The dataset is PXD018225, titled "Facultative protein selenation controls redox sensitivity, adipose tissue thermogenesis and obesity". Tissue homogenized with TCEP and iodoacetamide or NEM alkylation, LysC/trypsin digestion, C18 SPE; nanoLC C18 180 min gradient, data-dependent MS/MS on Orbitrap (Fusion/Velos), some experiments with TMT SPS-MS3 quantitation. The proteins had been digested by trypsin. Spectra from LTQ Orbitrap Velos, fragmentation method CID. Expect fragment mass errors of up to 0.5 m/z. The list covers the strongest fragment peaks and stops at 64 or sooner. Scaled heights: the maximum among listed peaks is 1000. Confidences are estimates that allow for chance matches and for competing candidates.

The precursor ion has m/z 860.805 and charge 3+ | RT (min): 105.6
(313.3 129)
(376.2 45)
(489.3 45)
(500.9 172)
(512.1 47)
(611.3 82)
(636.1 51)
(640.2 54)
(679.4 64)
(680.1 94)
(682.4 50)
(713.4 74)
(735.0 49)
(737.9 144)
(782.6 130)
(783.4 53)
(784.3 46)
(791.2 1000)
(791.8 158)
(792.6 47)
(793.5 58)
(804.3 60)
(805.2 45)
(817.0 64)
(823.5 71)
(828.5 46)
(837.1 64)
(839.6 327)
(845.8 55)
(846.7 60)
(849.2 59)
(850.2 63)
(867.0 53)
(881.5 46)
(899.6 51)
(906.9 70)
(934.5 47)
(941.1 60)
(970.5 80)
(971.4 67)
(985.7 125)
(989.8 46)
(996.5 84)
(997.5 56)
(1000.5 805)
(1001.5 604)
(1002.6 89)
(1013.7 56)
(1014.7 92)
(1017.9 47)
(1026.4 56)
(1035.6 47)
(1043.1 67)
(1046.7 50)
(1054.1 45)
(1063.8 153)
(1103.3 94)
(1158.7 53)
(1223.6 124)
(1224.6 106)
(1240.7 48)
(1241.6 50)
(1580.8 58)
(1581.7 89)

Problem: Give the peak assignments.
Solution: 376.2 = y1, 489.3 = y2, 1000.5 = y6, 500.9 = y6(2+), 679.4 = y7(2+), 985.7 = y13(2+), 512.1 = b4, 611.3 = b5, 682.4 = b6, 996.5 = b9, 1223.6 = b11, 1580.8 = b12, 791.2 = b12(2+), 839.6 = b13(2+), 1046.7 = b16(2+), 1103.3 = b17(2+), 828.5 = y4-H2O, 997.5 = b9 M+1, 1001.5 = y6 M+1, 1224.6 = b11 M+1

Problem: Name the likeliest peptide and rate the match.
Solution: [+42.0106]-AC[+125.0477]GLVASNLNLK[+229.1629]PGEC[+125.0477]LK[+229.1629], high, 99%

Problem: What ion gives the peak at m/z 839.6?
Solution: m/z 839.6 is assigned as b13(2+), that is, the first 13 residues (ACGLVASNLNLKP), charge 2+.